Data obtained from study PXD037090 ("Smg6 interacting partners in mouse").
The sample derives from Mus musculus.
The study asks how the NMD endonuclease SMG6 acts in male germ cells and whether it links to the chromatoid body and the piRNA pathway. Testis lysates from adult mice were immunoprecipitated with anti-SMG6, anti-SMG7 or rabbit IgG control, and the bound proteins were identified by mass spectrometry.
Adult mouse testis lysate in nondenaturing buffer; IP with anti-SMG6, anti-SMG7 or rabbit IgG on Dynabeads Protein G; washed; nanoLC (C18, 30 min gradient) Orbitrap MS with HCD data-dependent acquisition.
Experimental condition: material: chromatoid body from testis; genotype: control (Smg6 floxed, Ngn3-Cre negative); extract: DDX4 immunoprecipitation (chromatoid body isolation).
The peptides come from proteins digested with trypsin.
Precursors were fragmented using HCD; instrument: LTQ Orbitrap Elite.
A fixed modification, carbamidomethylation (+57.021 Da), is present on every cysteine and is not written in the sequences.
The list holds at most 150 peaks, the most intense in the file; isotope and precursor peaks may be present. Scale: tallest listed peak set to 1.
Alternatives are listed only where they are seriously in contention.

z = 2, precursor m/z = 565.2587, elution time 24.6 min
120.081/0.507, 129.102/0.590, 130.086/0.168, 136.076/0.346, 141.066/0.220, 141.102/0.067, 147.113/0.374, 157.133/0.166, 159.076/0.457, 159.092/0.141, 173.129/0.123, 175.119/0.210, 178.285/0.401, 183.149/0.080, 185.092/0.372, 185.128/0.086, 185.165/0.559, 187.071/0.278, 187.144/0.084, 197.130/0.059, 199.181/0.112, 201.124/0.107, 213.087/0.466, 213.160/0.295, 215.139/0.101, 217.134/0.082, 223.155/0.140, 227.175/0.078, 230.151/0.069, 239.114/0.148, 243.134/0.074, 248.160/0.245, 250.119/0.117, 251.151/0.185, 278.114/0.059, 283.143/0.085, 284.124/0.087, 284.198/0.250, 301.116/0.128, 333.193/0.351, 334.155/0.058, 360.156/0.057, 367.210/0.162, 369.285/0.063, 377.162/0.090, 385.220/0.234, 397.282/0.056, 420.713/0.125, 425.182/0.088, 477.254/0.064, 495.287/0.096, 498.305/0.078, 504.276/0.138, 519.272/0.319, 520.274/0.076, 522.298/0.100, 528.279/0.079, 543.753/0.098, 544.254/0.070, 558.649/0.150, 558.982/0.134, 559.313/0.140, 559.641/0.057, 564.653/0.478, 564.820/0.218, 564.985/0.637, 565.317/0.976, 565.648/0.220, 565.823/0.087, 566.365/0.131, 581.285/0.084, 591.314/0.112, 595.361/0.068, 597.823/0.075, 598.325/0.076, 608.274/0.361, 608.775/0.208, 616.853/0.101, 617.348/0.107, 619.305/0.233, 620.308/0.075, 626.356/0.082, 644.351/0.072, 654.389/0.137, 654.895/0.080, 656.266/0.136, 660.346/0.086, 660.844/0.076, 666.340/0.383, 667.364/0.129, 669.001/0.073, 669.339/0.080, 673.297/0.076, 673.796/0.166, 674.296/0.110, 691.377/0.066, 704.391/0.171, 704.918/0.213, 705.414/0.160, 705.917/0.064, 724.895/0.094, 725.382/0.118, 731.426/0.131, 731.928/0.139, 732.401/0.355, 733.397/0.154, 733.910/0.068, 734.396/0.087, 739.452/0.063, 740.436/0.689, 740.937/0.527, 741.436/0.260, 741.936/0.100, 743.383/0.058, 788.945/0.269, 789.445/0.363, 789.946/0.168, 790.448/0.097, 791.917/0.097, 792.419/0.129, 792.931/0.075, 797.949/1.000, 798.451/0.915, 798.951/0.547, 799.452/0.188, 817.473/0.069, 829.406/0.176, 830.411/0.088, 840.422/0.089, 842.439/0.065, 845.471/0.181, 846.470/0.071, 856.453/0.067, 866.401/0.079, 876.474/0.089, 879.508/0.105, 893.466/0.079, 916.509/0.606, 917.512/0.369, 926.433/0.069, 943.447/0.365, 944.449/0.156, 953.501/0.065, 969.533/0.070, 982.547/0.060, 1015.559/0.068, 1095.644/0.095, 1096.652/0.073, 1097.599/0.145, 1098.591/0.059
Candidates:
#1 GENYFWWK | 0.99
Modified residues: none
Elemental formula: C57H68N12O13
Monoisotopic mass: 1128.5029 Da
Cleavages seen: 6 of 7
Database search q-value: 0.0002
Species: Mus musculus
Observed mass: 1128.503 Da
Fragment annotation: 120.08 (immonium F), 129.10 (y1-H2O+), 130.09 (y1-NH3+), 136.08 (immonium Y), 147.11 (y1+), 159.08 (a2+), 159.09 (immonium W), 187.07 (b2+), 301.12 (b3+), 333.19 (y2+), 425.18 (int(NYF)), 519.27 (y3+), 520.27 (y3+ isotope), 666.34 (y4+), 829.41 (y5+), 830.41 (y5+ isotope), 943.45 (y6+), 944.45 (y6+ isotope)